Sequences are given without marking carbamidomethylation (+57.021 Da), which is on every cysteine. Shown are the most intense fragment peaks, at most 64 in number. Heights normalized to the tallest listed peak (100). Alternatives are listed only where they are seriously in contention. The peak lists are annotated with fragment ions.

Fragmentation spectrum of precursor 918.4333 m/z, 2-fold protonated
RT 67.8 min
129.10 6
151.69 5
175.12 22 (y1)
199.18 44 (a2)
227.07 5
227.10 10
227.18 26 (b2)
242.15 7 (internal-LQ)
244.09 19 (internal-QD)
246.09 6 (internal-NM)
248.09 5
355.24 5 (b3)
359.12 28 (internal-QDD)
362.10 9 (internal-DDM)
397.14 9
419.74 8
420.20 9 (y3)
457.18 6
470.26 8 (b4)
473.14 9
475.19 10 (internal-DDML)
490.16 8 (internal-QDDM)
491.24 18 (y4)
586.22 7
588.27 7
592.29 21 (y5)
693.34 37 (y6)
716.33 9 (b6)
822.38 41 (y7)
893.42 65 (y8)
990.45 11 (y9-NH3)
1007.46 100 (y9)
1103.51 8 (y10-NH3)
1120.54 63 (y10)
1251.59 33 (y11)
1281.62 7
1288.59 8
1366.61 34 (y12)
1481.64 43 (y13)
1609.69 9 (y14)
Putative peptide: LLQDDMLNAETTANMR
Certainty: 99%
Next best: n/a
PTMs: none
Theoretical neutral mass: 1834.8553 Da
Mass error: -1.8 ppm
Intensity explained: 88%
Bonds covered: 13 of 15
Protein: AMP-dependent synthetase and ligase (Pden_1719, A1B2S2)
Position in protein: 256-271
Protein's organism: Paracoccus denitrificans

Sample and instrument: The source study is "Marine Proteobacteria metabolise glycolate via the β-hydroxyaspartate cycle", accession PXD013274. The analysed material came from Paracoccus denitrificans PD1222. Sample conditions: strain: PD1222; material: cells; time: mid-exponential phase; extract: SDS lysate, tryptic peptides (SP3). Digestion of the proteins employed trypsin. The spectra were recorded on Q Exactive.